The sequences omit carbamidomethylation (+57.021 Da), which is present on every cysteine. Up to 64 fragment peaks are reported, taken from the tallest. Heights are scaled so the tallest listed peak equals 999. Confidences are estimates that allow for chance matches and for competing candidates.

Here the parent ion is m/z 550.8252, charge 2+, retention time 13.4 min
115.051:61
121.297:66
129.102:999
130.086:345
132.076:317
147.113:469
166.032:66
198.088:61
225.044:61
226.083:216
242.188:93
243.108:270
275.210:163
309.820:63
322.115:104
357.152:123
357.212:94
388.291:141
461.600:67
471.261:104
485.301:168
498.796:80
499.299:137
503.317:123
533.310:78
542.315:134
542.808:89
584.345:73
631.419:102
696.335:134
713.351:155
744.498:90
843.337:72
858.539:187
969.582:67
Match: NQNLKDLKK
Certainty: very high
Not ruled out: none found
PTMs: none
Molecular formula: C47H85N15O15
Monoisotopic mass: 1099.6350 Da
Bonds covered: 7 of 8
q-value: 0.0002
Assigned peaks:
129.102	y1-H2O
147.113	y1
130.086	y1-NH3
243.108	b2
226.083	b2-NH3
858.539	y7
485.301	y4-H2O
275.210	y2
713.351	b6
388.291	y3
542.315	precursor-NH3^2
696.335	b6-NH3
503.317	y4
357.152	b3
631.419	y5
357.212	internal LKD
242.188	internal LK
744.498	y6
969.582	y8-NH3

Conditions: Experimental condition: organism: Plasmodium falciparum. Protein digestion was performed with trypsin. Fragment ions were generated by HCD.